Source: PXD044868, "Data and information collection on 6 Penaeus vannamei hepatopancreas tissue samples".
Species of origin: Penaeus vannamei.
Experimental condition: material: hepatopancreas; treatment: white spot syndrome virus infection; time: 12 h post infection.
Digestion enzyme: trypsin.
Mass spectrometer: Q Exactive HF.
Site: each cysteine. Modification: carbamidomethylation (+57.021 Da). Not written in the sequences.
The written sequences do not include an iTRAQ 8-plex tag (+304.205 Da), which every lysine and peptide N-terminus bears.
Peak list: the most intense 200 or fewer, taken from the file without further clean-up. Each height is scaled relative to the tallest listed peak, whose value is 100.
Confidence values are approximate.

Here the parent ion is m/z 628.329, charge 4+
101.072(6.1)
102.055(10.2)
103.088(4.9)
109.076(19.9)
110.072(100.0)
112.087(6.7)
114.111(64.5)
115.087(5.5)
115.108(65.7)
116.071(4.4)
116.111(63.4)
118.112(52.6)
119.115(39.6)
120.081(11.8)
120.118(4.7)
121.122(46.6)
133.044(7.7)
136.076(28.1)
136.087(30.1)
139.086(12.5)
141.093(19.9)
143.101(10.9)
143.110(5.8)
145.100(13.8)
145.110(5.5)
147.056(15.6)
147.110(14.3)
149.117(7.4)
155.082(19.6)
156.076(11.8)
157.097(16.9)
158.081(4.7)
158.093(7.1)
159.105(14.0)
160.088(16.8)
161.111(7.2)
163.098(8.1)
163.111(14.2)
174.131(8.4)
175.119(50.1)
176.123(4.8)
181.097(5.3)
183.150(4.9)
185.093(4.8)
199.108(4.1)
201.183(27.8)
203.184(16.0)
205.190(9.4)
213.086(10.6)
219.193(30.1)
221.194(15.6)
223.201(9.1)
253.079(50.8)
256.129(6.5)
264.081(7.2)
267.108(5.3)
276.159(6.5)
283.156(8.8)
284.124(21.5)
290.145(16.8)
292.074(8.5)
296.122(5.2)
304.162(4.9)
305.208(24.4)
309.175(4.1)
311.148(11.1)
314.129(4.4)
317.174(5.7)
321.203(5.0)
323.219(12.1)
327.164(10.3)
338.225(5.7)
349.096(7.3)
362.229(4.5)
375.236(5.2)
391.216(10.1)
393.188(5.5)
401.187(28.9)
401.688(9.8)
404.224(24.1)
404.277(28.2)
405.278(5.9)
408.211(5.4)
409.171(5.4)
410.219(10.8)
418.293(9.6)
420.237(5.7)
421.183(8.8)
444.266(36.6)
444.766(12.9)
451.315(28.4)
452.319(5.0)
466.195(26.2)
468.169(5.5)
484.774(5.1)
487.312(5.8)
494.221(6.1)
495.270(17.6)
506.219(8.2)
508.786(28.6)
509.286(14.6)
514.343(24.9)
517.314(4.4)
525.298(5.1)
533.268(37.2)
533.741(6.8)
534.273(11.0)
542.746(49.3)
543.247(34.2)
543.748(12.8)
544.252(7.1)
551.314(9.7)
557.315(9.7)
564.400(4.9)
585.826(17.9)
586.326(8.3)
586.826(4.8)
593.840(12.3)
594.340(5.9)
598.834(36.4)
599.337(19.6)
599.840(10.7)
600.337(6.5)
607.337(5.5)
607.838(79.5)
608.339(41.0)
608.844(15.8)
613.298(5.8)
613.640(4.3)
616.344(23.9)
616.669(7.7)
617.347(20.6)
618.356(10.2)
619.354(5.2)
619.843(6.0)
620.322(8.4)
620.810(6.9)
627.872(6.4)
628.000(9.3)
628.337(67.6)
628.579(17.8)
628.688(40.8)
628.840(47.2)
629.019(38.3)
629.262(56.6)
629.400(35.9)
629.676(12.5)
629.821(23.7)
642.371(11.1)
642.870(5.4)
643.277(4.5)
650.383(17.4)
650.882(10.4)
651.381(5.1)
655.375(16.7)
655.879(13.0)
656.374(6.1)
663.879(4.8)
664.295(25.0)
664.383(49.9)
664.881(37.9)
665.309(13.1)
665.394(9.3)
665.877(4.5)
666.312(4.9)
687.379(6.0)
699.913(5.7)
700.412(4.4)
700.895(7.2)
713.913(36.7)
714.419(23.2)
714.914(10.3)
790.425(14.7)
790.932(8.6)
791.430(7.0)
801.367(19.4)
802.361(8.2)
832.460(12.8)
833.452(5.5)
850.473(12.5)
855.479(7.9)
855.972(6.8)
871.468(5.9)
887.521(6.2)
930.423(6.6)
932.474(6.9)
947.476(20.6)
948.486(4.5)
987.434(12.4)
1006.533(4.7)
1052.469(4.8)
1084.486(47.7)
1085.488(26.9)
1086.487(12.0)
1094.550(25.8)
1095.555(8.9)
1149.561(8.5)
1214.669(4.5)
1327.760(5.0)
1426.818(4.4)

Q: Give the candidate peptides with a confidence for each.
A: TLRPDEPTLVPGEHMEGTAR (0.99)

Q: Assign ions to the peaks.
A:
m/z 175.119: y1
m/z 404.224: y4
m/z 533.268: y5
m/z 801.367: y7
m/z 401.187: y7++
m/z 930.423: y8
m/z 987.434: y9
m/z 494.221: y9++
m/z 1084.486: y10
m/z 542.746: y10++
m/z 338.225: b3++
m/z 887.521: b5
m/z 444.266: b5++
m/z 508.786: b6++
m/z 557.315: b7++
m/z 1214.669: b8
m/z 607.838: b8++
m/z 1327.760: b9
m/z 664.383: b9++
m/z 1426.818: b10
m/z 713.913: b10++
m/z 855.479: b13++
m/z 616.344: b14+++
m/z 158.093: y1-NH3
m/z 533.741: y10-H2O++
m/z 598.834: b8-H2O++
m/z 655.375: b9-H2O++
m/z 155.082: int PG
m/z 181.097: int PT-H2O
m/z 185.093: int PD-CO
m/z 199.108: int PT
m/z 213.086: int PD
m/z 267.108: int EH
m/z 284.124: int PGE
m/z 421.183: int PGEH
m/z 102.055: immonium E
m/z 110.072: immonium H
m/z 112.087: immonium R-NH3
m/z 114.111: tag reporter
m/z 115.108: tag reporter
m/z 116.111: tag reporter
m/z 118.112: tag reporter
m/z 119.115: tag reporter
m/z 120.118: tag reporter
m/z 121.122: tag reporter
m/z 176.123: y1 M+1
m/z 401.688: y7++ M+1
m/z 444.766: b5++ M+1
m/z 509.286: b6++ M+1
m/z 534.273: y5 M+1
m/z 543.247: y10++ M+1
m/z 543.748: y10++ M+2
m/z 544.252: y10++ M+3
m/z 599.337: b8-H2O++ M+1
m/z 599.840: b8-H2O++ M+2
m/z 600.337: b8-H2O++ M+3
m/z 608.339: b8++ M+1
m/z 608.844: b8++ M+2
m/z 655.879: b9-H2O++ M+1
m/z 656.374: b9-H2O++ M+2
m/z 664.881: b9++ M+1
m/z 714.419: b10++ M+1
m/z 714.914: b10++ M+2
m/z 1085.488: y10 M+1
m/z 1086.487: y10 M+2

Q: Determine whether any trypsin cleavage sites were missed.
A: There are none.

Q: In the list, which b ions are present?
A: b3, b5, b6, b7, b8, b9, b10, b13 and b14.